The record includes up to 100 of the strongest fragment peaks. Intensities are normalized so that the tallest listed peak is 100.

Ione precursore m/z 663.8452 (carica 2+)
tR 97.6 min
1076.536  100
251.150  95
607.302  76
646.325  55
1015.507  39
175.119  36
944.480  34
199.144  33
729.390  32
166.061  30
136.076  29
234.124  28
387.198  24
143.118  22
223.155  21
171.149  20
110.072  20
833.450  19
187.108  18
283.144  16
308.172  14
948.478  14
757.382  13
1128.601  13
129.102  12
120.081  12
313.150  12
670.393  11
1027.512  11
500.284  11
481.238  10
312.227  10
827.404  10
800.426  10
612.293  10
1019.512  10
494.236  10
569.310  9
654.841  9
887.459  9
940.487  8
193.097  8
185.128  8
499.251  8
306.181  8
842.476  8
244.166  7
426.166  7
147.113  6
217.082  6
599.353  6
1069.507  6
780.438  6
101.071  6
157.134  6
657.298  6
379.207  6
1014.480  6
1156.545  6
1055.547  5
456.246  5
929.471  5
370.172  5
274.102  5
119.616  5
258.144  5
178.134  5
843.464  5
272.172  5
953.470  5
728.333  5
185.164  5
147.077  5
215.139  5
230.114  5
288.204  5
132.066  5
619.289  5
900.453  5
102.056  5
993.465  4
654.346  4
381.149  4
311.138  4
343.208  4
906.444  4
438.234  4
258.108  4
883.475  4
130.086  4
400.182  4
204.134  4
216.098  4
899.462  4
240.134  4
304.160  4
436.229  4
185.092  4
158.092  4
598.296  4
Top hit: LHGADYAVIPDR, very strong, 99%
Formula: C59H91N17O18; Matched intensity: 43%
Assigned peaks: {"y1 +R": 175.119, "y3 +PD": 387.198, "y4 +I": 500.284, "y5 +V": 599.353, "y6 +A": 670.393, "y7 +Y": 833.450, "y8 +D": 948.478, "y9 +A": 1019.512, "y10 +G": 1076.536, "y11 2+ +H": 607.302, "b2 +LH": 251.150, "b3 +G": 308.172, "b4 +A": 379.207, "b5 +D": 494.236, "b6 +Y": 657.298, "b7 +A": 728.333, "b8 +V": 827.404, "b9 +I": 940.487, "y1-NH3": 158.092, "y3-NH3": 370.172, "y11-H2O 2+": 598.296, "a2": 223.155, "precursor-H2O 2+": 654.841, "int HGAD": 381.149, "imm. H": 110.072, "imm. Y": 136.076}

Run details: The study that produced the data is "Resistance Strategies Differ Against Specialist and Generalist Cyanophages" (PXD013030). Sample conditions: organism: Synechococcus; treatment: cyanophage infection. Protease: trypsin. The peptide ions were fragmented by HCD; the mass spectrometer was Q Exactive.